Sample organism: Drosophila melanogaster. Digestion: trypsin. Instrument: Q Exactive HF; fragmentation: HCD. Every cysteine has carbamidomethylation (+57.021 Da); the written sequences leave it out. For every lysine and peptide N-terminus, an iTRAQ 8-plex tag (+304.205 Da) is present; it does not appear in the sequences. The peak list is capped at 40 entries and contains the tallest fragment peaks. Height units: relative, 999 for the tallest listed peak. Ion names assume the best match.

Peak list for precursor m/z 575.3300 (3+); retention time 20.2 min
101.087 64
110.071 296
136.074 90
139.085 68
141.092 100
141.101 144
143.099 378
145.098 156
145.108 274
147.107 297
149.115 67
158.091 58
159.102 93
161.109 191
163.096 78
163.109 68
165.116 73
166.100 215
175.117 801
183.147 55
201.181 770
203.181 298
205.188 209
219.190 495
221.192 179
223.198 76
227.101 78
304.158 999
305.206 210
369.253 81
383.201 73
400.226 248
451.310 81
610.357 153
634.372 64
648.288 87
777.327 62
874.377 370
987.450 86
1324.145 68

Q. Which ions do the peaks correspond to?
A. y1 +R at 175.117; y2 +E at 304.158; y6 at 648.288; y7 +E at 777.327; y8 +P at 874.377; y9 +L at 987.450; b1++ +K at 369.253; y1-NH3 at 158.091

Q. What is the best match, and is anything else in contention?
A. KLPEAGTDER (99%)